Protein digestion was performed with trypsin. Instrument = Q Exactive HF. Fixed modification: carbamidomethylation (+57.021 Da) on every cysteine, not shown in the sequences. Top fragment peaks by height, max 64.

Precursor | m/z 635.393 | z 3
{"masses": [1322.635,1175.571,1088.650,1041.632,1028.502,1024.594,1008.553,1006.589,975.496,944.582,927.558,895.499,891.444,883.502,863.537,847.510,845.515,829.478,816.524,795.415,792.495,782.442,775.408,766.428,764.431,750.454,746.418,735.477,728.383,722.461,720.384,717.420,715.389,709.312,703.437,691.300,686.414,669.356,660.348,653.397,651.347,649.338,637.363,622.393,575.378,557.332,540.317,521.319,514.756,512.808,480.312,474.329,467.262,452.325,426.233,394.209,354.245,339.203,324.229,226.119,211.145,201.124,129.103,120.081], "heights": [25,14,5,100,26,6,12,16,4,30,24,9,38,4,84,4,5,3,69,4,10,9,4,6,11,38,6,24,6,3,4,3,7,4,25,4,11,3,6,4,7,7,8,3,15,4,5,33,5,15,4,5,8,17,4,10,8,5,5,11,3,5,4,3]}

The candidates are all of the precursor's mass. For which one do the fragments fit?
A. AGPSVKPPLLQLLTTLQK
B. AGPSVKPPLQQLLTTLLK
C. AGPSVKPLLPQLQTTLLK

C
b and y ion matches: 8 for A, 6 for B and 13 for C.

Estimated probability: 99%
Peaks accounted for:
129.103,y1-H2O+
211.145,PL internal
226.119,b3+
324.229,PLL internal
339.203,LPQ internal
394.209,b5-H2O+
452.325,KPLL internal
467.262,PQLQ internal
474.329,y4+
512.808,y9-NH3++
521.319,y9++
540.317,b6+
575.378,y5+
622.393,PSVKPL internal
637.363,b7+
669.356,PQLQTT internal
686.414,y6-NH3+
703.437,y6+
722.461,a8+
750.454,b8+
816.524,y7+
863.537,b9+
927.558,y8-NH3+
944.582,y8+
1041.632,y9+
1088.650,b11+